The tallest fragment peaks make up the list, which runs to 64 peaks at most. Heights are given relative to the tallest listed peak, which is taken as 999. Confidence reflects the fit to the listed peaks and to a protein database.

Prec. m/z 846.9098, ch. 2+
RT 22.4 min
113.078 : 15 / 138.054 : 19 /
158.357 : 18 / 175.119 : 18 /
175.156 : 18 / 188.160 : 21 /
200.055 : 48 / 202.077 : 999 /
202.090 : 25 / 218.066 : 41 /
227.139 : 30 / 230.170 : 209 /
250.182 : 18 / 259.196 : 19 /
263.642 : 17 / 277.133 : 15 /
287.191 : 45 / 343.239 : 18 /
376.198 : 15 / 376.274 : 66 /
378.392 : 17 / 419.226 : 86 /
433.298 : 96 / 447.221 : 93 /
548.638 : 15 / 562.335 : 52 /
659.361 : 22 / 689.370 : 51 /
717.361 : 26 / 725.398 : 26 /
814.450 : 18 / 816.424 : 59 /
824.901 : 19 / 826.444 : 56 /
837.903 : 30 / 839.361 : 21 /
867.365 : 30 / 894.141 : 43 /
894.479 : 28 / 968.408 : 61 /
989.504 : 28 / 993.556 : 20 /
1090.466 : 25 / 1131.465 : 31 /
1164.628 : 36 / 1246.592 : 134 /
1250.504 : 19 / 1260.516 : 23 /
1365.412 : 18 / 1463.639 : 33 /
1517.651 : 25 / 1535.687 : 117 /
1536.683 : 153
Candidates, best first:
- (+229.16)-GC(+57.02)PC(+57.02)YTYEGK(+229.16) - very high, 99%
Chemical formula: C68[13C]8H115N15[15N]2O22S2; Calculated monoisotopic mass: 1691.8053 Da; Cleavage: one end was not made by the enzyme
Marked peaks: [(376.274, "y1+"), (433.298, "y2+"), (562.335, "y3+"), (725.398, "y4+"), (826.444, "y5+"), (989.504, "y6+"), (1246.592, "y8+"), (287.191, "b1+"), (447.221, "b2+"), (867.365, "b5+"), (968.408, "b6+"), (1131.465, "b7+"), (1260.516, "b8+"), (259.196, "a1+"), (419.226, "a2+"), (837.903, "parent-H2O++"), (230.170, "whole tag")]

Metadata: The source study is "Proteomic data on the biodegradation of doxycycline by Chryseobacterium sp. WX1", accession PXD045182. The sample analysed here came from Chryseobacterium sp. P567. Sample details: strain: WX1; material: cells; time: 24 h; medium: doxycycline degradation medium. Digestion of the proteins employed trypsin. Precursors were fragmented using HCD; instrument: Orbitrap Exploris 480.